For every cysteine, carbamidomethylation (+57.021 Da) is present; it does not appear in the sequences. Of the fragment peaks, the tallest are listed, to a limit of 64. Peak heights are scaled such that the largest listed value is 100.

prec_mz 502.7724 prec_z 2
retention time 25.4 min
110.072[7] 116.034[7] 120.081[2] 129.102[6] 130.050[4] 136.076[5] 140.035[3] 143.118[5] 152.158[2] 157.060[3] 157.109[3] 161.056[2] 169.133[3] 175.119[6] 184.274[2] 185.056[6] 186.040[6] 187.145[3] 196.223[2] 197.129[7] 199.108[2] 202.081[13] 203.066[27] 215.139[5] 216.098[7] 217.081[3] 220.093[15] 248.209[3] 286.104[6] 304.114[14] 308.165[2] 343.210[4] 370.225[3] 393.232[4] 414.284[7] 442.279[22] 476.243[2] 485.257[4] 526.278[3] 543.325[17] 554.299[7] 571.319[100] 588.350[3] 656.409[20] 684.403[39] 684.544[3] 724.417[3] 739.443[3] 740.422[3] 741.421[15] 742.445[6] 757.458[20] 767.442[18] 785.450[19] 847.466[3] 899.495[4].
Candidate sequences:
#1 RVSVELTNS | 99%
Molecular formula: C41H73N13O16
Monoisotopic mass: 1003.5298 Da
Precursor mass error: +0.4 ppm
Share of listed intensity explained: 72%
From protein: Junction plakoglobin (JUP, P14923)
Species: Homo sapiens
Stretches of unproven order: R1-S3
Ion assignments: 187.145 [internal-LT-CO], 197.129 [internal-LT-H2O], 202.081 [y2-H2O], 203.066 [y2-NH3], 215.139 [internal-LT], 216.098 [internal-TN], 220.093 [y2], 304.114 [y3-NH3], 343.210 [b3], 393.232 [b7^2], 414.284 [a4], 442.279 [b4], 543.325 [a5], 554.299 [b5-NH3], 571.319 [b5], 656.409 [a6], 684.403 [b6], 757.458 [a7], 767.442 [b7-H2O], 785.450 [b7], 899.495 [b8]

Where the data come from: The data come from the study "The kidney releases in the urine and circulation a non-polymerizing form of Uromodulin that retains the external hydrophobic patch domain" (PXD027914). The sample material stems from Homo sapiens. The protein sample was treated with trypsin for digestion. Ion dissociation was performed by HCD.